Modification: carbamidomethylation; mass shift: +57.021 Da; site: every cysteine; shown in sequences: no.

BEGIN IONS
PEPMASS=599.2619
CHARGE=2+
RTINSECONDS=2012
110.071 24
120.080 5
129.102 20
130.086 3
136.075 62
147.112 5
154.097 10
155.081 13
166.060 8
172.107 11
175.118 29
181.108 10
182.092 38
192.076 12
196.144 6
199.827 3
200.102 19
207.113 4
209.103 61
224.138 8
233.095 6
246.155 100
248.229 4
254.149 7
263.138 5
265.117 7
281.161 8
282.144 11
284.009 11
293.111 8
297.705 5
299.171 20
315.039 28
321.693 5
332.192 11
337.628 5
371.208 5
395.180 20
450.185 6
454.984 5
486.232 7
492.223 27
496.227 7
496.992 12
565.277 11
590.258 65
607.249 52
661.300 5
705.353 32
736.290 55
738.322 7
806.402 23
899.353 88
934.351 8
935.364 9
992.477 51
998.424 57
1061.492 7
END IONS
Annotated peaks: 175.118 is y1, 246.155 is y2, 492.223 is y4, 607.249 is y5, 736.290 is y6, 899.353 is y7, 450.185 is y7++, 998.424 is y8, 200.102 is b2, 299.171 is b3, 182.092 is b2-H2O, 281.161 is b3-H2O, 282.144 is b3-NH3, 934.351 is b8-H2O, 172.107 is a2, 590.258 is precursor-H2O++, 263.138 is internal-VY, 265.117 is internal-YE-CO, 293.111 is internal-YE, 136.075 is Y immonium
Interpretation: QAVYEDMDAR (confident)
Mass error: -3.3 ppm; Organism: Homo sapiens; Precursor neutral mass: 1196.509 Da; Residues whose order the peaks leave open: Q1-A2, M7-D8

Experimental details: The sample originates from Homo sapiens. Fragmentation was done with HCD.